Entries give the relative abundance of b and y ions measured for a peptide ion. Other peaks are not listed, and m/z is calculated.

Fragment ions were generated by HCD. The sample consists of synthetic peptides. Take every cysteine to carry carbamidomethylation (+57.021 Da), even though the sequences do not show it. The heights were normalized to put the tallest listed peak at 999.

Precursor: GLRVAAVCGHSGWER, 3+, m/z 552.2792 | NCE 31
171.11	90	b2
175.12	350	y1
249.16	60	b5++
284.68	20	b6++
304.16	270	y2
327.21	50	b3
334.22	30	b7++
386.18	240	y6++
414.69	110	y7++
490.24	70	y3
494.71	180	y8++
511.27	250	b10++
544.24	60	y9++
547.26	460	y4
554.79	220	b11++
568.36	420	b6
579.76	30	y10++
583.30	50	b12++
615.28	80	y11++
634.29	999	y5
664.81	70	y12++
667.42	400	b7
676.34	100	b13++
740.86	150	b14++
742.86	30	y13++
771.35	230	y6
827.46	120	b8
828.37	270	y7
884.48	380	b9
988.41	160	y8

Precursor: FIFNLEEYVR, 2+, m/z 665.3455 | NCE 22
175.12	110	y1
261.16	709	b2
274.19	60	y2
408.23	120	b3
437.25	90	y3
522.27	100	b4
535.27	380	y8++
566.29	160	y4
591.81	50	y9++
635.36	120	b5
695.34	529	y5
764.40	30	b6
808.42	210	y6
893.44	20	b7
922.46	320	y7
1056.50	10	b8
1069.53	999	y8
1155.57	20	b9
1182.62	20	y9

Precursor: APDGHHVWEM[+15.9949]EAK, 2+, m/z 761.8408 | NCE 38
147.11	709	y1
169.10	200	b2
218.15	999	y2
284.12	140	b3
341.15	70	b4
347.19	190	y3
450.71	120	b8++
478.20	440	b5
494.23	250	y4
515.23	350	b9++
523.24	90	y8++
588.75	190	b10++
615.26	719	b6
620.28	60	y10++
623.27	150	y5
714.33	759	b7
726.32	70	y12++
809.35	410	y6
900.41	290	b8
908.42	320	y7
1029.45	310	b9
1045.48	240	y8

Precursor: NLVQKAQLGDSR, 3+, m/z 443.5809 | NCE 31
175.12	60	y1
228.13	50	b2
262.15	999	y2
274.15	20	y5++
327.70	30	b6++
377.18	100	y3
434.20	759	y4
437.74	20	y8++
501.77	10	y9++
547.28	619	y5
551.30	40	y10++
583.36	30	b5
607.85	10	y11++
654.39	40	b6
675.34	250	y6
746.38	320	y7
782.45	60	b7

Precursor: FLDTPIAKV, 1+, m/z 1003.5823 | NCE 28
246.18	110	y2
261.16	90	b2
317.22	130	y3
376.19	120	b3
477.23	340	b4
527.36	999	y5
574.29	220	b5
628.40	470	y6
687.37	270	b6
743.43	130	y7
758.41	320	b7
886.50	150	b8

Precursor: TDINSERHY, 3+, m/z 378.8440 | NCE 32
182.08	130	y1
217.08	110	b2
238.12	20	y3++
319.14	200	y2
346.16	60	y5++
403.18	170	y6++
459.73	60	y7++
475.24	160	y3
517.24	50	y8++
604.28	140	y4
691.32	539	y5
805.36	999	y6

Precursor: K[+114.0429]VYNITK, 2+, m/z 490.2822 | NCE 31
147.11	260	y1
248.16	400	y2
342.21	90	b2
361.24	110	y3
475.29	170	y4
505.28	70	b3
619.32	110	b4
638.35	999	y5
732.40	100	b5
737.42	320	y6
833.45	30	b6